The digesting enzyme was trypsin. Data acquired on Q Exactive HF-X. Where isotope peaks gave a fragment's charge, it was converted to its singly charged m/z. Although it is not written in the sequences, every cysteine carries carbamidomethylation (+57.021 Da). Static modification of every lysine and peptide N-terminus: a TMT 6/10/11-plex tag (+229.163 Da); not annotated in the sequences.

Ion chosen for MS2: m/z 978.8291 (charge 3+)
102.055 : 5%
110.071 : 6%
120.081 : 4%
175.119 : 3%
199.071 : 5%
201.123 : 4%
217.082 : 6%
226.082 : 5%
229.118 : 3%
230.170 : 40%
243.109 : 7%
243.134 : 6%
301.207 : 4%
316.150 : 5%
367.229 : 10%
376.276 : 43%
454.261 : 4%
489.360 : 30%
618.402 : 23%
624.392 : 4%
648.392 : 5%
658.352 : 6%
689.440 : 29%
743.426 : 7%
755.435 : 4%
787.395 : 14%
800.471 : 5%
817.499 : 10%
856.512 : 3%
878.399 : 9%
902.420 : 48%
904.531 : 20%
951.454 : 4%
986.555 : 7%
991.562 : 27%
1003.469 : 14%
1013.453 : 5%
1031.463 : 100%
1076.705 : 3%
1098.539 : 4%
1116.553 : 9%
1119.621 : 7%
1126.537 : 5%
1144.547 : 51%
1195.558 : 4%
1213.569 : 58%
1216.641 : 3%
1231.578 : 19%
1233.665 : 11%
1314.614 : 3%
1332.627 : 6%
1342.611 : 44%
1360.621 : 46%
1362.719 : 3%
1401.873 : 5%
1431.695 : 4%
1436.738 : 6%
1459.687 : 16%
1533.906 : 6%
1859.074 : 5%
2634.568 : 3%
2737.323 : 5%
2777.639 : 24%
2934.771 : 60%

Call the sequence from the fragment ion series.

The precursor at m/z 978.8291, charge 3+, has a neutral mass of 2933.465 Da.

y ladder, read from the C-terminal end, beginning with water plus a proton (19.018):
y1 376.276: +357.258 = K(+229.16)
y2 489.360: +113.084 = L/I
y3 618.402: +129.042 = E
y4 689.440: +71.038 = A
y5 817.499: +128.059 = Q
y6 904.531: +87.032 = S
y7 991.562: +87.031 = S
y8 1119.621: +128.059 = Q
y9 1233.665: +114.044 = N
Remainder from the last y ion to MH+: 1700.81 = a gap, not read here

b ladder from the N-terminus, baseline proton = 1.007:
b1 367.229: +366.222 = H with the terminal +229.16
b2 454.261: +87.032 = S
b4 658.352: +204.091 = a gap, perhaps F + G
b5 787.395: +129.043 = E
b6 902.420: +115.025 = D
b7 1031.463: +129.043 = E
b8 1144.547: +113.084 = L/I
b9 1231.578: +87.031 = S
b10 1360.621: +129.043 = E
b11 1459.687: +99.066 = V

Across the two ladders, b 1459.687 to the complement of y 1233.665: 242.13 = a gap, perhaps E + L/I

From these steps alone: HS{204.091}EDELSEV{242.13}NQSSQAELK. Mass does not tell L from I, so L stands for either.

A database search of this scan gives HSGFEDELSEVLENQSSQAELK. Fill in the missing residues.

The gap of 204.091 is GF, calculated 204.090.
The gap of 242.13 is LE, calculated 242.127.
The whole peptide comes to 2933.466 Da, against 2933.465 measured.

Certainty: firm, 99%
Peak annotations: 376.276 [y1] | 489.360 [y2] | 618.402 [y3] | 689.440 [y4] | 817.499 [y5] | 904.531 [y6] | 991.562 [y7] | 1119.621 [y8] | 1233.665 [y9] | 367.229 [b1] | 454.261 [b2] | 658.352 [b4] | 787.395 [b5] | 902.420 [b6] | 1031.463 [b7] | 1144.547 [b8] | 1231.578 [b9] | 1360.621 [b10] | 1459.687 [b11] | 800.471 [y5-NH3] | 1216.641 [y9-NH3] | 1013.453 [b7-H2O] | 1126.537 [b8-H2O] | 1213.569 [b9-H2O] | 1342.611 [b10-H2O] | 1003.469 [a7] | 1116.553 [a8] | 1332.627 [a10] | 1431.695 [a11] | 199.071 [SE-H2O internal] | 201.123 [LS internal] | 217.082 [SE internal] | 229.118 [EV internal] | 243.109 [NQ internal] | 243.134 [EL internal] | 316.150 [SEV internal] | 102.055 [imm(E)] | 110.071 [imm(H)] | 120.081 [imm(F)] | 230.170 [intact tag]